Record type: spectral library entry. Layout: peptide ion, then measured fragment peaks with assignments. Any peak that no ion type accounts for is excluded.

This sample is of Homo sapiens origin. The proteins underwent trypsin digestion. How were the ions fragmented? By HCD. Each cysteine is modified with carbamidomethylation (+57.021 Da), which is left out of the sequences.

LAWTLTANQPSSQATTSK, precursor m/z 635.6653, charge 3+
129.103 : 62 [y1-H2O], 157.134 : 138 [a2], 173.093 : 53 [internal TA], 185.093 : 27 [internal PS], 185.129 : 122 [b2], 186.088 : 71 [internal AN], 215.140 : 26 [internal TL], 234.146 : 61 [y2], 243.109 : 96 [internal NQ], 270.125 : 28 [internal WT-H2O],
287.137 : 64 [internal TAN], 288.135 : 30 [internal WT], 335.194 : 67 [y3], 371.210 : 30 [b3], 436.242 : 118 [y4], 453.733 : 190 [y9++], 472.255 : 99 [b4], 507.276 : 126 [y5], 508.758 : 47 [y10-H2O++], 668.374 : 72 [b6-H2O],
704.366 : 62 [y7-H2O], 722.370 : 175 [y7], 739.415 : 51 [b7-H2O], 809.404 : 206 [y8], 888.440 : 101 [y9-H2O], 906.456 : 999 [y9], 1017.492 : 86 [y10-NH3]
Confidence in the match: very high, 99%

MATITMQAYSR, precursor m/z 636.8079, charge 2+
136.076 : 41 [immonium Y], 175.089 : 57 [a2], 175.119 : 81 [y1], 187.144 : 153 [internal TI-CO], 203.085 : 177 [b2], 215.139 : 59 [internal TI], 262.151 : 37 [y2], 286.121 : 208 [b3-H2O], 304.132 : 213 [b3], 496.253 : 159 [y4],
526.763 : 88 [y9-H2O++], 624.309 : 210 [y5], 755.348 : 255 [y6], 856.395 : 999 [y7], 969.486 : 177 [y8], 1070.523 : 269 [y9]
Confidence in the match: very high, 99%

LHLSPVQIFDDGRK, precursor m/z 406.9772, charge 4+
110.072 : 134 [immonium H], 120.082 : 874 [immonium F], 169.134 : 123 [internal PV-CO], 180.622 : 120 [y3++], 197.130 : 394 [internal PV], 238.136 : 137 [y4++], 251.152 : 705 [b2], 263.104 : 149 [internal FD], 265.659 : 170 [b5-H2O++], 274.664 : 167 [b5++],
360.237 : 703 [y3], 364.236 : 320 [b3], 369.184 : 370 [y6++], 433.259 : 481 [b4-H2O], 451.269 : 999 [b4], 475.264 : 606 [y4], 480.751 : 254 [y8-H2O++], 481.245 : 448 [y8-NH3++], 530.312 : 116 [b5-H2O], 548.322 : 404 [b5],
572.281 : 136 [y5-H2O], 590.292 : 609 [y5], 647.390 : 109 [b6], 719.349 : 128 [y6-H2O], 737.361 : 633 [y6]
Confidence in the match: very high, 99%

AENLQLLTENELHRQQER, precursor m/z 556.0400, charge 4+
110.072 : 123 [immonium H], 173.092 : 440 [a2], 175.119 : 209 [y1], 200.139 : 279 [internal NL-CO], 201.087 : 254 [b2], 228.135 : 102 [internal NL], 242.150 : 118 [internal LQ], 315.130 : 152 [b3], 356.193 : 141 [internal NLQ], 427.223 : 95 [y6++],
428.215 : 85 [b4], 483.766 : 137 [y7++], 605.308 : 308 [y9++], 652.328 : 86 [b6-NH3], 669.827 : 192 [y10++], 670.331 : 192 [y10++ M+1], 711.843 : 105 [y11-NH3++], 720.352 : 999 [y11++], 767.892 : 90 [y12-H2O++], 768.391 : 130 [y12-H2O++ M+1],
776.894 : 555 [y12++], 824.931 : 128 [y13-NH3++], 833.436 : 463 [y13++], 888.955 : 168 [y14-NH3++], 897.469 : 174 [y14++], 897.967 : 229 [y14++ M+1]
Confidence in the match: very high, 99%